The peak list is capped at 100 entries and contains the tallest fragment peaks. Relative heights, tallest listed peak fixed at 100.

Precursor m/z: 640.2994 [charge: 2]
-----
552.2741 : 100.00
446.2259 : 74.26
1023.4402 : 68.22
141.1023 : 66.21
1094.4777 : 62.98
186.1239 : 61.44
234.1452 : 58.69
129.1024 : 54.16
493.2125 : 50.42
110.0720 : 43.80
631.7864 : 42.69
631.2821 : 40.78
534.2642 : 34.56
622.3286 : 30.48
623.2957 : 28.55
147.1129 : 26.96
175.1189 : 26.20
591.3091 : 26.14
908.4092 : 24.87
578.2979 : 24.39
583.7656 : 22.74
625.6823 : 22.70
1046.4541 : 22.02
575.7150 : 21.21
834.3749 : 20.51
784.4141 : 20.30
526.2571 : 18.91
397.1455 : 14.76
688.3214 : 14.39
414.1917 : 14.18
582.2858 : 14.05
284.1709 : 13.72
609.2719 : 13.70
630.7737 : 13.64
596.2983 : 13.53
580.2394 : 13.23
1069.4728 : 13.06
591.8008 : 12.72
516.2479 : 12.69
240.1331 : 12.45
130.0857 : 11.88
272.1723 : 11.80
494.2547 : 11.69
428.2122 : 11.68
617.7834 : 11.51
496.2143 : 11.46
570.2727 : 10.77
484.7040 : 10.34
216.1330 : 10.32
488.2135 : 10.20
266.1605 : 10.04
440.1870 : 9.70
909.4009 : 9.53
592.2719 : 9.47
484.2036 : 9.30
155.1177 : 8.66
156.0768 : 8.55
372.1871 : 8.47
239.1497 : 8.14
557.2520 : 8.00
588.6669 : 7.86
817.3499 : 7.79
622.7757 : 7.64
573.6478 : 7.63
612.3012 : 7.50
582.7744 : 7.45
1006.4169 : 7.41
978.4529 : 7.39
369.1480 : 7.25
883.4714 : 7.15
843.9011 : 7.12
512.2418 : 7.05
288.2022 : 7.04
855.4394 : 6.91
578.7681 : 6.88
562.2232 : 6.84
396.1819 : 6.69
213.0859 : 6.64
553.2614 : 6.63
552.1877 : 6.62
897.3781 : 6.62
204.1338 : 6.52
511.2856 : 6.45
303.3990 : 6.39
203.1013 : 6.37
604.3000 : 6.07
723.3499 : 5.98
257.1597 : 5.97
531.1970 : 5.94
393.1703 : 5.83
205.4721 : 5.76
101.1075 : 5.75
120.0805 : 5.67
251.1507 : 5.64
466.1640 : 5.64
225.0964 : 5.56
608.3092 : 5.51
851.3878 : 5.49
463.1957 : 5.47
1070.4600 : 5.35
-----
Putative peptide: (cam)-KADGYNQPDSK
Reliability: low
Alternative assignments: K(cam)ADGYNQPDSK (low)
Localization is not certain.
Peak assignments for the leading candidate: 446.2259: y4, 1023.4402: y9, 1094.4777: y10, 186.1239: b1, 234.1452: y2, 129.1024: y1-H2O, 631.7864: parent-NH3^2, 147.1129: y1, 908.4092: y8, 1046.4541: b9, 834.3749: b7, 688.3214: y6, 240.1331: b2-NH3, 130.0857: y1-NH3, 428.2122: y4-H2O, 216.1330: y2-H2O, 592.2719: b5, 372.1871: b3, 239.1497: b2-H2O, 557.2520: y5-NH3, 817.3499: b7-NH3, 1006.4169: y9-NH3, 257.1597: b2, 101.1075: immonium K, 851.3878: y7, 463.1957: internal-GYNQ

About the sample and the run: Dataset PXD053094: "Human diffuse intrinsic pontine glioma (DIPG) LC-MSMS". Taxonomy: Homo sapiens. Experimental condition: material: anti-Flag immunoprecipitate from whole-cell lysate; extract: Flag affinity pull-down, SDS-PAGE gel bands. Protein cleavage by trypsin. Acquisition: HCD on Q Exactive HF.